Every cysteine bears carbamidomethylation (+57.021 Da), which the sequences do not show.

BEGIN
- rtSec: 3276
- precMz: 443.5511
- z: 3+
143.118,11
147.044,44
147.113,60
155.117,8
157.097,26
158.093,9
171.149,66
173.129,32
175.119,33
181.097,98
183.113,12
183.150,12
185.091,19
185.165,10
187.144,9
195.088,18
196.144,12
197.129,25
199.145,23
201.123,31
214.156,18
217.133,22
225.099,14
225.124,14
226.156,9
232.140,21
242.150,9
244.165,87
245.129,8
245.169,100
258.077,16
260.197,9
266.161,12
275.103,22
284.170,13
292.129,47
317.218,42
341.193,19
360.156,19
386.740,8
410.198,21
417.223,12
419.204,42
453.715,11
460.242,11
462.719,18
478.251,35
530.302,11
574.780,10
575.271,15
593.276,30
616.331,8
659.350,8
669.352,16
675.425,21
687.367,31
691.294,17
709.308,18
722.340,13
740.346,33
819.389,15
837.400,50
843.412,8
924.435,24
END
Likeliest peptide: YQLSPFN(+0.98)HGHK
ID confidence: 0.99
PTMs: deamidation on N7
Calculated mass: 1327.6309 Da
Explained intensity: 31%
Bond coverage: 9 of 10
Residues whose order the peaks leave open: Y1-Q2
Peak assignments: 147.11 (y_1 +K); 284.17 (y_2 +H); 341.19 (y_3 +G); 478.25 (y_4 +H); 593.28 (y_5 +N(+0.98)); 740.35 (y_6 +F); 837.40 (y_7 +P); 419.20 (y_7++); 924.44 (y_8 +S); 462.72 (y_8++); 292.13 (b_2 +YQ); 266.16 (y_2-H2O); 460.24 (y_4-H2O); 453.72 (y_8-H2O++); 574.78 (y_10-NH3++); 275.10 (b_2-NH3); 360.16 (int. PFN(+0.98)); 691.29 (int. PFN(+0.98)HGH)

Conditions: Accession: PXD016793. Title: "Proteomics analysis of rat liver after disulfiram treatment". The sample was sourced from Rattus norvegicus. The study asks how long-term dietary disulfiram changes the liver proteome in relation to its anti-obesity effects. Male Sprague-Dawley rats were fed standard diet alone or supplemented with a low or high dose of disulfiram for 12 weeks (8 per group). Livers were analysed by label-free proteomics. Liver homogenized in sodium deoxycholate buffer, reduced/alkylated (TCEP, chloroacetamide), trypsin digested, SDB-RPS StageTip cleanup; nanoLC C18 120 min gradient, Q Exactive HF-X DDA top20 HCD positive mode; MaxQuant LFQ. The sample: strain: Sprague-Dawley; material: liver; treatment: none (standard diet alone); dose: 0 mg/kg body weight; medium: standard diet; time: 12 weeks. The digestion used trypsin. Precursors were fragmented using HCD.